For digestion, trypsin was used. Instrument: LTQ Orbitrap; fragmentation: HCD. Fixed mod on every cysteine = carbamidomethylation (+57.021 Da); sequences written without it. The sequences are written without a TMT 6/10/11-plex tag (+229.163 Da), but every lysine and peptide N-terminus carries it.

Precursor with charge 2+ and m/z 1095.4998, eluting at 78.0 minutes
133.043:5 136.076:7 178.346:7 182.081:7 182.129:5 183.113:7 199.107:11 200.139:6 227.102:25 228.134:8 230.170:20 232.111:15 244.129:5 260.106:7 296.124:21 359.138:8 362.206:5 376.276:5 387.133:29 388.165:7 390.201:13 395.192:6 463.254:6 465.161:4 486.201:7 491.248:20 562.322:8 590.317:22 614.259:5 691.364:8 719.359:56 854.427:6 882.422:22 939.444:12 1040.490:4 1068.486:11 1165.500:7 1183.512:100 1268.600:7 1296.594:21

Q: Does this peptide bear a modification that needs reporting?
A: No, none.

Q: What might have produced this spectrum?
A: CTVEYGEDLPECVQVY (confidence 99%)

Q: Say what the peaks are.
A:
1183.512 b8
719.359 b4
387.133 internal PEC
227.102 internal PE
590.317 b3
882.422 b5
1296.594 b9
491.248 b2
230.170 tag ion
232.111 internal CV-28
390.201 b1
939.444 b6
1068.486 b7
199.107 internal PE-28
691.364 a4
562.322 a3
228.134 internal VQ
260.106 internal CV
388.165 internal CVQ
182.081 y1
1165.500 b8-18
1268.600 a9
136.076 immonium Y
486.201 internal PECV
200.139 internal VQ-28
854.427 a5
463.254 a2
614.259 internal PECVQ
133.043 immonium C(cam)
362.206 a1
1040.490 a7
465.161 internal YGED

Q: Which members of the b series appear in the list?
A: b1, b2, b3, b4, b5, b6, b7, b8 and b9.